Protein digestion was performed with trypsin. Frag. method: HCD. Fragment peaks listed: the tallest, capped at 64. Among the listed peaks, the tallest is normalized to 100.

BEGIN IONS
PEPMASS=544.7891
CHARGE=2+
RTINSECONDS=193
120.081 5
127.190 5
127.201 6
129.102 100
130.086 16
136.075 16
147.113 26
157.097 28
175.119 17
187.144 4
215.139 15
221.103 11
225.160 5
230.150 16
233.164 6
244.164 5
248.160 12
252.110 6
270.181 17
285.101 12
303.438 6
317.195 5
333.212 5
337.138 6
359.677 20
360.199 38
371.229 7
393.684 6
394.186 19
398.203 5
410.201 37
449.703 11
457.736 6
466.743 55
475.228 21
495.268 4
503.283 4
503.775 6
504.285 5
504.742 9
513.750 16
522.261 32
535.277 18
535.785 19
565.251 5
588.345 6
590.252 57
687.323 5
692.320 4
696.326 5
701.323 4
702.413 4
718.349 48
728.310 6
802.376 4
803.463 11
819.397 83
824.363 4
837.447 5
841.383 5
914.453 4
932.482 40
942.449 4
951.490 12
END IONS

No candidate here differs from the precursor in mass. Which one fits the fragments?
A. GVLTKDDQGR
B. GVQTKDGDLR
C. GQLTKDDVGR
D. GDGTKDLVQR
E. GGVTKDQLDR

Option A.

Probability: 0.99
Marked peaks: 175.119 is y1+, 360.199 is y3+, 475.228 is y4+, 590.252 is y5+, 718.349 is y6+, 359.677 is y6++, 819.397 is y7+, 410.201 is y7++, 932.482 is y8+, 466.743 is y8++, 157.097 is b2+, 270.181 is b3+, 371.229 is b4+, 914.453 is b9+, 457.736 is b9++, 701.323 is y6-NH3+, 802.376 is y7-NH3+, 129.102 is a2+, 535.785 is precursor-H2O++, 187.144 is internal LT-CO, 215.139 is internal LT, 230.150 is internal TK